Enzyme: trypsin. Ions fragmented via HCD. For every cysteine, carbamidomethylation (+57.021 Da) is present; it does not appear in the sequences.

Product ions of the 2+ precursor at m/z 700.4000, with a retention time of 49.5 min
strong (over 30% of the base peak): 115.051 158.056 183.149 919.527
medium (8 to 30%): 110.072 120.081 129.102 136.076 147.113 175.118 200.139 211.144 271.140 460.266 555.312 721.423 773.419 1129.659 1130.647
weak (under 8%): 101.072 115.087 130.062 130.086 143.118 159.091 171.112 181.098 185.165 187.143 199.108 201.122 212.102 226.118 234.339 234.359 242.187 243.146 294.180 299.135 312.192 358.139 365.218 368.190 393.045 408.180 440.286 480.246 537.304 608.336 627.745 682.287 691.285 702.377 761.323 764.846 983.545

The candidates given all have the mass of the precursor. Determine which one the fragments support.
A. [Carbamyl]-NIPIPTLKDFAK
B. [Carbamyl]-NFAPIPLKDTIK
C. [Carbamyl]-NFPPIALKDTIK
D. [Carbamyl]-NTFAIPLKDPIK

Chosen: A ([Carbamyl]-NIPIPTLKDFAK).

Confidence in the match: confident
Peak annotations: 158.06 (b1+); 183.15 (internal-IP-CO); 919.53 (y8+); 271.14 (b2+); 460.27 (y8++); 211.14 (internal-IP); 129.10 (y1-H2O+); 1129.66 (y10+); 147.11 (y1+); 200.14 (y2-H2O+); 120.08 (immonium F); 721.42 (y6+); 555.31 (internal-PTLKD); 440.29 (internal-PTLK); 294.18 (internal-IPT-H2O); 243.15 (a2+); 365.22 (y3+); 130.09 (y1-NH3+); 199.11 (internal-PT); 702.38 (internal-PTLKDF); 242.19 (internal-LK); 608.34 (y5+); 201.12 (y2-NH3+); 368.19 (b3+); 130.06 (a1+); 312.19 (internal-IPT); 480.25 (y4+); 171.11 (internal-PT-CO); 181.10 (internal-PT-H2O)